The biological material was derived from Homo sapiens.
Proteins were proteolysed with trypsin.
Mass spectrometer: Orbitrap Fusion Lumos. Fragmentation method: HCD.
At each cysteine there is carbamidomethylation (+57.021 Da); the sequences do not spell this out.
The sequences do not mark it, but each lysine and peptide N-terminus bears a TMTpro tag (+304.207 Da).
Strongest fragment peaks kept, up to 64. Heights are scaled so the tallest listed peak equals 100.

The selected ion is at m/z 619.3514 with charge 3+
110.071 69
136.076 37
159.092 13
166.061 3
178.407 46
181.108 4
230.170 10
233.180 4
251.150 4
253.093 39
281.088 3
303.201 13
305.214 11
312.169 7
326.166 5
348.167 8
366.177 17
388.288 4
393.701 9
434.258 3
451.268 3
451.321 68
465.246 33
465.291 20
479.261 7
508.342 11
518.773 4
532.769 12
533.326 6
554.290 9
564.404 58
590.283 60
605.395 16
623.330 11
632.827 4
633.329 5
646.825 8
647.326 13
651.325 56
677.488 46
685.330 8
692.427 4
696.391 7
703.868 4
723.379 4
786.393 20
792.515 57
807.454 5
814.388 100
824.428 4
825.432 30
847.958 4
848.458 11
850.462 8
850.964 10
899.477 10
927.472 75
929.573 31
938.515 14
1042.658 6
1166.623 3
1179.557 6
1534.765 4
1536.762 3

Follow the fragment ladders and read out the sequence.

Precursor record: m/z 619.3514 | charge 3+ | neutral mass 1855.032 Da.

Series: y; read from: C-terminus; start: water plus a proton (19.018):
y1 451.321: +432.303 = K(+304.21)
y2 564.404: +113.083 = L/I
y3 677.488: +113.084 = L/I
y4 792.515: +115.027 = D
y5 929.573: +137.058 = H
y6 1042.658: +113.085 = L/I
Mass difference, last y ion to MH+: 813.38 = residues not identified by this step

The b-ion series, read from the N-terminus, with a start of 1.007 (one proton):
b1 465.246: +464.239 = C(+57.02) with the terminal +304.21
b2 651.325: +186.079 = W
b3 814.388: +163.063 = Y
b4 927.472: +113.084 = L/I
b6 1179.557: +252.085 = a gap that may be D + H (this step gives no order)
The whole peptide (MH+ - H2O) lies 658.47 above the last b ion, matching residues not identified by this step

The peptide assignment is CWYIHDLLK, for which the calculated mass is 1855.031 Da. The steps do not tell L from I, so the letters chosen there are not shown by the ladders.

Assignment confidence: 99%
What each peak is:
ion	m/z
y1	451.321
y2	564.404
y3	677.488
y4	792.515
y5	929.573
y5++	465.291
y6	1042.658
b1	465.246
b2	651.325
b3	814.388
b4	927.472
b5++	532.769
b6	1179.557
b6++	590.283
b7++	646.825
a2	623.330
a3	786.393
a4	899.477
int IH	251.150
int HD	253.093
int IHD	366.177
int IHDL	479.261
imm. H	110.071
imm. Y	136.076
imm. W	159.092
whole tag	305.214
Likely also present: EVYELLDSPGK, 3+, precursor 620.02. Ions: y2 508.342, b2 533.326, y3 605.395, y4 692.427, b3 696.391, y5 807.454, b4 825.432, b5 938.515, b7 1166.623